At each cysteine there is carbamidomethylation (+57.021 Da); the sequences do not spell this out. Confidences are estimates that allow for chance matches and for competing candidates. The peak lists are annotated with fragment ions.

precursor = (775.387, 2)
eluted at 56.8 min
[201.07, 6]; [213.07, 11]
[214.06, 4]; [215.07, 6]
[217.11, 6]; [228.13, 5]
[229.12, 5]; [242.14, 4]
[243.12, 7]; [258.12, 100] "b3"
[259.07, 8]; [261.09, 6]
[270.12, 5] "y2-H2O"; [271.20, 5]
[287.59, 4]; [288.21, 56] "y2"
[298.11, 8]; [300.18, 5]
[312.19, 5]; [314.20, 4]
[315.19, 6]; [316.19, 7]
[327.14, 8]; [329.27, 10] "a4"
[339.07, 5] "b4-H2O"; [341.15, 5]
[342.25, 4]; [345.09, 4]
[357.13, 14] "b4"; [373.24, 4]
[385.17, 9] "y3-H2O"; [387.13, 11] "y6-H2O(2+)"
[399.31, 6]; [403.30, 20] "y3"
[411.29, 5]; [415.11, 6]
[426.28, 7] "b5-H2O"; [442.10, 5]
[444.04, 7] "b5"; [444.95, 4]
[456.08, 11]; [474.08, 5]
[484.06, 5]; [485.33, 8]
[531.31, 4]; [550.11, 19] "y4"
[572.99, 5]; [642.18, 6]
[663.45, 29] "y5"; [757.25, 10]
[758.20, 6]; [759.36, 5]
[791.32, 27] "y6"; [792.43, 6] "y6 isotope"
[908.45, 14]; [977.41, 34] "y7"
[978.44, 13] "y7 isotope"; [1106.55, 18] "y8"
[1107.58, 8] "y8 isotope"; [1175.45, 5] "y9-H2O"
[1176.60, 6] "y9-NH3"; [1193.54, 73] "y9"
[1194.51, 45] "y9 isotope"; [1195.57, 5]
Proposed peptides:
  DAAVSEWQLFDLR 0.99
Mods: none; Share of listed intensity explained: 68%; Backbone bonds with an ion: 9 of 12; Source protein: Single-stranded-DNA-specific exonuclease RecJ (recJ, O32044); Neutral mass: 1548.759 Da

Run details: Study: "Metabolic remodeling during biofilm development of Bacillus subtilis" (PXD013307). Origin (species): Bacillus subtilis subsp. subtilis NCIB 3610 = ATCC 6051 = DSM 10. The sample: strain: NCIB 3610; material: pellicle biofilm cells; time: 32 h. Digestion was done with trypsin. The experiment used HCD for fragmentation. Fragment masses are of low resolution, good to about 0.5 m/z.